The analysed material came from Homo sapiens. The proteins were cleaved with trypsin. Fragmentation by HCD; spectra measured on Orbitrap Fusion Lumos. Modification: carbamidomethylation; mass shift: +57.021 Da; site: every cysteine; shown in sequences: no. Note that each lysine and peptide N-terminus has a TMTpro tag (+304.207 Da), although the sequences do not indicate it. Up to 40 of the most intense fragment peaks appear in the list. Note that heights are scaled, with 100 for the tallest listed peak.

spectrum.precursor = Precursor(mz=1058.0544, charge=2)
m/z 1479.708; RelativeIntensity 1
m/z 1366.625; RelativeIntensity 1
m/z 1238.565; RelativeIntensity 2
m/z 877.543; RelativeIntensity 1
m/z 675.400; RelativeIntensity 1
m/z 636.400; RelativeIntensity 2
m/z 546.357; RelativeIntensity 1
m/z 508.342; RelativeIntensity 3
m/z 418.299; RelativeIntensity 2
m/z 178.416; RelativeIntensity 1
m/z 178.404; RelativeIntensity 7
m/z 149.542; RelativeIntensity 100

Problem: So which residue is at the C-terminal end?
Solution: It is lysine (K).

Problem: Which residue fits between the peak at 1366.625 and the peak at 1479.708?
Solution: Subtraction gives 113.083, which matches the residue mass of leucine or isoleucine (L/I) (113.084).

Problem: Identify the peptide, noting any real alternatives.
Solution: LQECSNSDQLQGK 0.90

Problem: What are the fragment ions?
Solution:
508.342  y2
1238.565  b8
418.299  b1
636.400  y3
546.357  b2
877.543  y5
675.400  b3
1479.708  b10
1366.625  b9

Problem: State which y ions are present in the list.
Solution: y2, y3 and y5.

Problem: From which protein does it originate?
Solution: Protein kintoun (DNAAF2, Q9NVR5), residues 670 to 682.

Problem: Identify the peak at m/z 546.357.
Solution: m/z 546.357 is identified as b2, representing the first 2 residues (LQ), charge 1+.

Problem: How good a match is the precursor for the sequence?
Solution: That is an error of +0.9 ppm, since the calculated m/z is 1058.0534.